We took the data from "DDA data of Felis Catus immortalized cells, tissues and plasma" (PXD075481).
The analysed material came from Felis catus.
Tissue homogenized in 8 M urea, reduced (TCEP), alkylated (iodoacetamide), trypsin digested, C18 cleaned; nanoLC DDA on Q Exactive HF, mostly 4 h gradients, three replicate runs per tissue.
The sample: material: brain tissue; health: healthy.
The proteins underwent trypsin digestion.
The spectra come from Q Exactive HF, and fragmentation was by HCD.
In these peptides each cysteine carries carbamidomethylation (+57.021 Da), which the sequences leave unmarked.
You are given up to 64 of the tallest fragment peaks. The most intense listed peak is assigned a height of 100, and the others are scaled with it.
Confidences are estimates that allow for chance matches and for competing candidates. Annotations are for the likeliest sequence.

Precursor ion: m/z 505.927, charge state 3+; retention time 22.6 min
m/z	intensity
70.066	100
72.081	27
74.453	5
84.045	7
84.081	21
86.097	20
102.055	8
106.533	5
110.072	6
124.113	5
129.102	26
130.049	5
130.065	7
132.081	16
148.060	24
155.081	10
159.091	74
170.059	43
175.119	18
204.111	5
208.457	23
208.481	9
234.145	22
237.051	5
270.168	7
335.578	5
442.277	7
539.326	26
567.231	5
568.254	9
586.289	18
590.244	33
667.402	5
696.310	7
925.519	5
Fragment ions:
mz,ion
70.07,immonium P
84.05,immonium Q-NH3
86.10,immonium L/I
110.07,immonium H
175.12,y1
270.17,y5^2
442.28,y4
539.33,y5
568.25,b6
586.29,b13^2
667.40,y7
Best hit: GSHGQTPSPGAPPLGR - 90%
Modified residues: none
Monoisotopic mass: 1514.7590 Da
Bonds covered: 6 of 15
Protein: Synapsin-1 (SYN1, A0ABI7VZJ9)
Residues: 431-446
Taxon: Felis catus